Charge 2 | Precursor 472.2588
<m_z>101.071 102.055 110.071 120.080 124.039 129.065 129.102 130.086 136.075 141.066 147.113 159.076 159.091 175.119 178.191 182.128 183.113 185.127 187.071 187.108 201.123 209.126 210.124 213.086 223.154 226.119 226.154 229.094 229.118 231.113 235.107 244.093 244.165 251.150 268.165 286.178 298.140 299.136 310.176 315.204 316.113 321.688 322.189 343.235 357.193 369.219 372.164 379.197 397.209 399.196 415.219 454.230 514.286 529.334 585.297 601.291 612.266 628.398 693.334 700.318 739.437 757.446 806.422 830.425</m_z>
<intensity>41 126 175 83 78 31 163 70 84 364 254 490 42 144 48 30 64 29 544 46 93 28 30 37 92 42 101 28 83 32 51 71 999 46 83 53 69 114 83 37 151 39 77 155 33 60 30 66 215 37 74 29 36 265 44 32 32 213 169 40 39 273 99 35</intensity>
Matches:
1) GEEVSVVPK [99%]
Formula: C41H70N10O15
Error: +0.9 ppm
Explained intensity: 58%
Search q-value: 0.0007
Observed mass: 942.503 Da
Residues the ladder does not order: G1-E2, S5-V6
Peak labels:
immonium E	102.055
y1-H2O	129.102
y1-NH3	130.086
y1	147.113
a2	159.076
b2	187.071
internal VS	187.108
internal EV-CO	201.123
y2-H2O	226.154
internal EV	229.118
y2	244.165
internal VSV-H2O	268.165
internal VSV	286.178
b3	316.113
y3	343.235
internal EVSV	415.219
y5	529.334
y6	628.398
y7-H2O	739.437
y7	757.446

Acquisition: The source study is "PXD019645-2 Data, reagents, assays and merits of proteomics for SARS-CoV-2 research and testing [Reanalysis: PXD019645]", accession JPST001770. Protease for the digest: trypsin. Acquired on Orbitrap Fusion Lumos.